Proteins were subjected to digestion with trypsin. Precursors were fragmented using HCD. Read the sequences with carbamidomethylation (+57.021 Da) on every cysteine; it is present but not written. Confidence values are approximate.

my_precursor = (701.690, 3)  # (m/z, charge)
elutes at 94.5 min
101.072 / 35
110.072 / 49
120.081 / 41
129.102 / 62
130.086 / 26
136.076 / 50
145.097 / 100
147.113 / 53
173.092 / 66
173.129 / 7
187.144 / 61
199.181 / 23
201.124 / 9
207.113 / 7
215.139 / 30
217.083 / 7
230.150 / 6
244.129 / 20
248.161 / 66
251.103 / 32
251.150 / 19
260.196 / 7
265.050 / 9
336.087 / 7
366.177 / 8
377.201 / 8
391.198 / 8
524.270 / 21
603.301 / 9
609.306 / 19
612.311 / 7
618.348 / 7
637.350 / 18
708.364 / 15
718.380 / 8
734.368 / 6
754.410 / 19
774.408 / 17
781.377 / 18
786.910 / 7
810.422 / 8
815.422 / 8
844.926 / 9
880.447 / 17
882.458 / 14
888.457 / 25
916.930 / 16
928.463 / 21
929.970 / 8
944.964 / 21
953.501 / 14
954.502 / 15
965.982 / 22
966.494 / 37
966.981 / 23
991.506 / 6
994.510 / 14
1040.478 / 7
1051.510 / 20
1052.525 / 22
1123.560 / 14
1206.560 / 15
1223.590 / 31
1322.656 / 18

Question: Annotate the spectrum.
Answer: 147.11 (y(1)); 248.16 (y(2)); 377.20 (y(3)); 524.27 (y(4)); 637.35 (y(5)); 774.41 (y(6)); 888.46 (y(7)); 1051.51 (y(8)); 1223.59 (y(10)); 612.31 (y(10)^2+); 1322.66 (y(11)); 718.38 (y(12)^2+); 786.91 (y(13)^2+); 965.98 (y(16)^2+); 173.09 (b(2)); 781.38 (b(7)); 391.20 (b(7)^2+); 880.45 (b(8)); 1052.53 (b(10)); 928.46 (b(16)^2+); 129.10 (y(1)-H2O); 130.09 (y(1)-NH3); 230.15 (y(2)-H2O); 1206.56 (y(10)-NH3); 603.30 (y(10)-H2O^2+); 145.10 (a(2)); 173.13 (int(VT-CO)); 201.12 (int(VT)); 244.13 (int(N(deam)K)); 251.15 (int(HL)); 366.18 (int(DHL)); 110.07 (imm H); 120.08 (imm F); 136.08 (imm Y)

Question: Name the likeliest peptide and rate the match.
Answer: TAN(deam)KDHLVTAYNHLFETK, very strong

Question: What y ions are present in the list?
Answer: y1, y2, y3, y4, y5, y6, y7, y8, y10, y11, y12, y13 and y16.

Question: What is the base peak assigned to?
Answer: m/z 145.097 is a(2): the first 2 residues (TA), charge 1+, minus CO.

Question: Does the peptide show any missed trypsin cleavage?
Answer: Missed after K4; count 1.

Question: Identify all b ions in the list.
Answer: b2, b7, b8, b10 and b16.